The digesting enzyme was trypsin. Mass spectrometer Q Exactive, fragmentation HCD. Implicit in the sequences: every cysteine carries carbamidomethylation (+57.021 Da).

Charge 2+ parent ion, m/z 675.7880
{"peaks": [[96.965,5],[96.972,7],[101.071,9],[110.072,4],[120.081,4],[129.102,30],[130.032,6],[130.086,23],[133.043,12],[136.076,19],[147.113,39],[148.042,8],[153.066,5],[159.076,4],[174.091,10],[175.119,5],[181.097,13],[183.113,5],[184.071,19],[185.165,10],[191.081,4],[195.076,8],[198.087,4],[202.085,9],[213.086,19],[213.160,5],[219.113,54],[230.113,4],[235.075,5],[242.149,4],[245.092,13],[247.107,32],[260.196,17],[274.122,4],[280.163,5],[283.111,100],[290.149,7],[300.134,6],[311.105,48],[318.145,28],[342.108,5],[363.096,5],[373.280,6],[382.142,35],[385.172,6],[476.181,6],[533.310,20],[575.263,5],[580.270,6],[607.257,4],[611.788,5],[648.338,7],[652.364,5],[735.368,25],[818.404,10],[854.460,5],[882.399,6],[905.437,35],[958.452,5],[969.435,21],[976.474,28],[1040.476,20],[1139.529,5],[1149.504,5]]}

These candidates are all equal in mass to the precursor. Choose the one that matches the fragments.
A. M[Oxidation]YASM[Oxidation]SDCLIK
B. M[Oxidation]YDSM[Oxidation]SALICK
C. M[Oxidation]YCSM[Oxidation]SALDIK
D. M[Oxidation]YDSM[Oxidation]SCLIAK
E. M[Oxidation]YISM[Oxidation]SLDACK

Select A (M[Oxidation]YASM[Oxidation]SDCLIK).

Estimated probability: 99%
Matched peaks: y1-H2O at 129.102 | y1-NH3 at 130.086 | imm(C(cam)) at 133.043 | imm(Y) at 136.076 | y1 at 147.113 | int. AS at 159.076 | int. SM[Oxidation] at 235.075 | b2-CH4SO at 247.107 | y2 at 260.196 | int. CL at 274.122 | a2 at 283.111 | b2 at 311.105 | b3-CH4SO at 318.145 | int. SDC at 363.096 | y3 at 373.280 | b3 at 382.142 | int. SDCL at 476.181 | y4 at 533.310 | y5 at 648.338 | y6 at 735.368 | y7-CH4SO at 818.404 | y7 at 882.399 | y8-CH4SO at 905.437 | y8 at 969.435 | y9-CH4SO at 976.474 | y9 at 1040.476